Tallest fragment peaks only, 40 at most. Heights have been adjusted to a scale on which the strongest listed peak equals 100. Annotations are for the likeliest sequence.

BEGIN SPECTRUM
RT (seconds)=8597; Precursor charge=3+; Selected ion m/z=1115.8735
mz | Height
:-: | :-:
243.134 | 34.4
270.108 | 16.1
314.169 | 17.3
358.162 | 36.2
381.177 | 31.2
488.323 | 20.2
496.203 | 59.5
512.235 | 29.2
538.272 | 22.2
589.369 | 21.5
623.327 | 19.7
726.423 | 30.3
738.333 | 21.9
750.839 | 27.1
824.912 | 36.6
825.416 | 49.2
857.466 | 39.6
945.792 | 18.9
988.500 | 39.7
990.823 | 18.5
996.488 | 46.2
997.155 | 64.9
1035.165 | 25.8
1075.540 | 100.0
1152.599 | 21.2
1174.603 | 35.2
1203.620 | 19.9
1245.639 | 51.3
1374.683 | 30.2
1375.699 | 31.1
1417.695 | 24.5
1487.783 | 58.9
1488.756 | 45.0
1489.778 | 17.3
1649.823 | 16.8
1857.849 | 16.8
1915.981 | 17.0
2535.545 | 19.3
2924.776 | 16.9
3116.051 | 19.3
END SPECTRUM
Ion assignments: 488.32 = y4, 589.37 = y5, 726.42 = y6, 857.47 = y7, 988.50 = y8, 1075.54 = y9, 538.27 = y9^2+, 1174.60 = y10, 1245.64 = y11, 623.33 = y11^2+, 1374.68 = y12, 1487.78 = y13, 1152.60 = y21^2+, 996.49 = y28^3+, 243.13 = b2, 358.16 = b3, 512.24 = b5, 738.33 = b7, 1857.85 = b18, 270.11 = internal DPG, 314.17 = internal LEA, 381.18 = internal PGPE, 496.20 = internal PGPED
Assignment: LEDPGPEDSTSSQSLTNVLEAVSMMHTSLLR selected as M+1
Estimated probability: 0.55
Could also be: LEDPGPEDSTSSQSLTN[Deamidated]VLEAVSMMHTSLLR 0.20; LEDPGPEDSTSSQ[Deamidated]SLTNVLEAVSMMHTSLLR 0.05

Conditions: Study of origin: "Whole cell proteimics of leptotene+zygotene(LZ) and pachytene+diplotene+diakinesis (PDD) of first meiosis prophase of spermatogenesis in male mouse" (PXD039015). The origin of the sample is Mus musculus. Peptides were produced with trypsin as the protease. MS instrument: Q Exactive Plus | fragmentation: HCD.